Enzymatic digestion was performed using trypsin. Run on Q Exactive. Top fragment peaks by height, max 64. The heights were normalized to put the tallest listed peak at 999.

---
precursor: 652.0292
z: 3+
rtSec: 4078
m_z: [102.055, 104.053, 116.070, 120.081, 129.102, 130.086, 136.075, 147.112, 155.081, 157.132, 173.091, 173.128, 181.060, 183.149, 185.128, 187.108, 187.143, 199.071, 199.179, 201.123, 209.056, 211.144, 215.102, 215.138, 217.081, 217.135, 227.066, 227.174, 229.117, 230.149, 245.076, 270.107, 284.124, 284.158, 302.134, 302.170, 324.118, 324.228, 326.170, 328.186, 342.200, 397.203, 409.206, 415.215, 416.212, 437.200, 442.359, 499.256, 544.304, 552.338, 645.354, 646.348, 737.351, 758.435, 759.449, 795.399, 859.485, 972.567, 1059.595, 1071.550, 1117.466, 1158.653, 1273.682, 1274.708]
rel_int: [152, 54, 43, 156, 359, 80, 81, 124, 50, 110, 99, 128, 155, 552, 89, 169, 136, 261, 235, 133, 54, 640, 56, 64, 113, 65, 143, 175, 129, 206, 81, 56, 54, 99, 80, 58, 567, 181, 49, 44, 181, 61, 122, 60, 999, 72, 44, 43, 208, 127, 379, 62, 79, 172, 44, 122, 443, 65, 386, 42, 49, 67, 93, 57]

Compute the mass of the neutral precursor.
A neutral mass of 1953.066 Da follows from (m/z − 1.00728) × 3.

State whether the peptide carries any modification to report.
No, none.

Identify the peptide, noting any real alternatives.
EDPLIIDVSLTITKPGDK, probability 99%

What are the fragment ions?
102.055	a1
129.102	y1-18
130.086	y1-17
147.112	y1
155.081	PG internal
173.128	SL-28 internal
183.149	PL-28 internal
187.108	VS internal
187.143	LT-28 internal
199.179	LI-28 internal
201.123	SL internal
211.144	PL internal
215.102	DV internal
215.138	LT internal
217.081	a2
227.066	b2-18
227.174	LI internal
229.117	ID internal
230.149	TK internal
245.076	b2
270.107	PGD internal
284.158	SLT-18 internal
302.134	y3-17
302.170	SLT internal
324.118	b3-18
324.228	PLI internal
326.170	DPL internal
328.186	IDV internal
342.200	IID internal
415.215	IDVS internal
416.212	y4
437.200	b4-18
544.304	y5
552.338	PLIID internal
645.354	y6
646.348	precursor-17(3+)
758.435	y7
859.485	y8
972.567	y9
1059.595	y10
1158.653	y11
1273.682	y12

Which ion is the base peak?
The ion y4 accounts for m/z 416.212: the last 4 residues (PGDK), charge 1+.

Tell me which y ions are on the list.
y1, y4, y5, y6, y7, y8, y9, y10, y11 and y12.

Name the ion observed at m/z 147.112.
The ion at m/z 147.112 is y1, corresponding to the last residue (K), charge 1+.

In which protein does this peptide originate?
Glycine reductase complex component B alpha and beta (HMPREF9195_00487, A0AA87TFS1, Treponema medium), residues 39 to 56.